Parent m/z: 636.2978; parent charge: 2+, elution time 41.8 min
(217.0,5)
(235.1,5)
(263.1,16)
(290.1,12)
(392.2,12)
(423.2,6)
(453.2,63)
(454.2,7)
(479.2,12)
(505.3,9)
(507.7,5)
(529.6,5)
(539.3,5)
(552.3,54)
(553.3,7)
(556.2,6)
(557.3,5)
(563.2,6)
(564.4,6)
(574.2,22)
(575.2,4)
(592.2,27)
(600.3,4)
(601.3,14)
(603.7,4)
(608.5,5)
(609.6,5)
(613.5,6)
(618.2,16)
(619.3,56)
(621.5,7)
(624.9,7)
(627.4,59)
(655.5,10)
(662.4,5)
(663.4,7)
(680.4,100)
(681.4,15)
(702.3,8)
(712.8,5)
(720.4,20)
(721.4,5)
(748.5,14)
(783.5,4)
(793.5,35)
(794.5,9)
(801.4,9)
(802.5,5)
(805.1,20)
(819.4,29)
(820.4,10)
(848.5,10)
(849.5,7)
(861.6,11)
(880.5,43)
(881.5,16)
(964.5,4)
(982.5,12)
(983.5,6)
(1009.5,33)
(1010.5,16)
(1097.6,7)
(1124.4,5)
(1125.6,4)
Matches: {"FDESLQVYDR": "secure, 99%"}
Mods: none
Precursor error: -1.5 ppm
Cleavages seen: 8 of 9
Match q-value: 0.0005
Measured neutral mass: 1270.581 Da
Fragment matches: {"y2": 290.1, "y3": 453.2, "y4": 552.3, "y5": 680.4, "y6": 793.5, "y7": 880.5, "y8": 1009.5, "y8(2+)": 505.3, "b2": 263.1, "b3": 392.2, "b4": 479.2, "b5": 592.2, "b6": 720.4, "b7": 819.4, "b8": 982.5, "b9": 1097.6, "y5-H2O": 662.4, "y5-NH3": 663.4, "b6-H2O": 702.3, "b7-H2O": 801.4, "b8-H2O": 964.5, "a2": 235.1, "a5": 564.4, "p-H2O(2+)": 627.4, "y3 13C": 454.2, "y4 13C": 553.3, "y5 13C": 681.4, "b6 13C": 721.4, "y6 13C": 794.5, "b7 13C": 820.4, "y7 13C": 881.5, "b8 13C": 983.5, "y8 13C": 1010.5}

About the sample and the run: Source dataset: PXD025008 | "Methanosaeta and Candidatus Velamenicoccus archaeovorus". Sample details: run type: fraction series; organism: Methanosaeta and Candidatus Velamenicoccus archaeovorus (enrichment culture); material: cells; medium: methanogenic medium with limonene as carbon source; fraction: gel slice 02. Protease for the digest: trypsin. Mass spectrometer: LTQ Orbitrap Velos. Fragmentation method: CID. Fragment tolerance: 0.5 m/z.